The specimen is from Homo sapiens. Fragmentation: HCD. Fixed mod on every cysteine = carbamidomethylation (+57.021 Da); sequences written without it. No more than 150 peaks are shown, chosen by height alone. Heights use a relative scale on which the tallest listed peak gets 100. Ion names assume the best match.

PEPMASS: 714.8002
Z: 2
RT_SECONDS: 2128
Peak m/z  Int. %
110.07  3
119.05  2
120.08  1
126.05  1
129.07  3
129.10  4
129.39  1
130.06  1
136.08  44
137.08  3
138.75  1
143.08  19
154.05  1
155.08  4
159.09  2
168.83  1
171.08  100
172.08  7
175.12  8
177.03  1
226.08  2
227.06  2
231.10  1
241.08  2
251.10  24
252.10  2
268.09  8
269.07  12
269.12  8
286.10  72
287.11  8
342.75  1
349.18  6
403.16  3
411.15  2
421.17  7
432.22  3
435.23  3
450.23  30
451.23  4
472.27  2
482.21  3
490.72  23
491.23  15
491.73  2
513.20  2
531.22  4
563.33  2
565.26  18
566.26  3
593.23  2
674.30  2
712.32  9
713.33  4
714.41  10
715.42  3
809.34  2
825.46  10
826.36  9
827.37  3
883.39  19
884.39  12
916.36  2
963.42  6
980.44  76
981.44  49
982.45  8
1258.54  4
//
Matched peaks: 175.12 -> y1+, 349.18 -> y3+, 450.23 -> y4+, 565.26 -> y5+, 712.32 -> y6+, 826.36 -> y7+, 883.39 -> y8+, 980.44 -> y9+, 490.72 -> y9++, 1258.54 -> y11+, 171.08 -> b1+, 286.10 -> b2+, 432.22 -> y4-H2O+, 809.34 -> y7-NH3+, 482.21 -> y9-NH3++, 268.09 -> b2-H2O+, 269.07 -> b2-NH3+, 143.08 -> a1+, 421.17 -> a3+, 155.08 -> int(PG), 269.12 -> int(PGN), 531.22 -> int(PGNFD), 120.08 -> imm F, 136.08 -> imm Y, 137.08 -> imm Y 13C, 172.08 -> b1+ 13C, 287.11 -> b2+ 13C, 451.23 -> y4+ 13C, 491.23 -> y9++ 13C, 491.73 -> y9++ 13C2, 566.26 -> y5+ 13C, 713.33 -> y6+ 13C, 827.37 -> y7+ 13C, 884.39 -> y8+ 13C, 981.44 -> y9+ 13C, 982.45 -> y9+ 13C2
Top hit: (ac)-QDYPGNFDTSSR
P(correct): 99%
Modifications: acetylation on the N-terminus; Formula: C60H85N17O24; Theoretical neutral mass: 1427.5953 Da; Mass error: -6.6 ppm; From protein: Fos-related antigen 2 (FOSL2, P15408); Taxon: Homo sapiens; Precursor neutral mass: 1427.586 Da